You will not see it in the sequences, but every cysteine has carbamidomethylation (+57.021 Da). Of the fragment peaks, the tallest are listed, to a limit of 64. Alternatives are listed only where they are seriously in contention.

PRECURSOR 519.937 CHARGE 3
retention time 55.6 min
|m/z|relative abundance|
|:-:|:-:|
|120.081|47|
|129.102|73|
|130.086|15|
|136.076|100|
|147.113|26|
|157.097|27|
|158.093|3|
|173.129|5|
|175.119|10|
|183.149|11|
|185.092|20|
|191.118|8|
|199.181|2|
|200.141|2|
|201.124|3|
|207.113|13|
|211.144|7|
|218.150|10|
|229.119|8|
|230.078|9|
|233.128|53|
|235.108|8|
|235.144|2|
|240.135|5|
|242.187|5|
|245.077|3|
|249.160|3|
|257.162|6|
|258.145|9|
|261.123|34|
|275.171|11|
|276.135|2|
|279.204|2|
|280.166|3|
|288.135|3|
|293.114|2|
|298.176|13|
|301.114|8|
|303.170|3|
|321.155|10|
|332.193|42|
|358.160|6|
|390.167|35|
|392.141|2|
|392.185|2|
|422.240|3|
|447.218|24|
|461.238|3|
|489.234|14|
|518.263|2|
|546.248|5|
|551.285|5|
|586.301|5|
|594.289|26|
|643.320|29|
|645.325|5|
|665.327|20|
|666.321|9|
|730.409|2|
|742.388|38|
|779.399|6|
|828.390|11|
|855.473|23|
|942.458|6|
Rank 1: LKPYEVYAFDGGAK
Match confidence: firm
Monoisotopic mass: 1556.7875 Da
Source protein: HutD-family protein (TDE_2575, Q73K16)
Assigned peaks:
120.081 F immonium
129.102 y1-18
130.086 y1-17
136.076 Y immonium
147.113 y1
200.141 y2-18
201.124 y2-17
218.150 y2
230.078 internal DGG
242.187 b2
257.162 y3-18
258.145 y3-17
275.171 y3
301.114 internal DGGA
332.193 y4
390.167 internal PYE
392.185 internal YEV
447.218 y5
489.234 internal PYEV
518.263 internal KPYE
594.289 y6
665.327 y7
730.409 b6
779.399 prec^2
828.390 y8

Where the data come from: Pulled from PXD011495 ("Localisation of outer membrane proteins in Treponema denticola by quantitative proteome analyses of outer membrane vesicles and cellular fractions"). The sample originates from Treponema denticola ATCC 35405. Cleaved with trypsin. What were the spectra measured on? Q Exactive.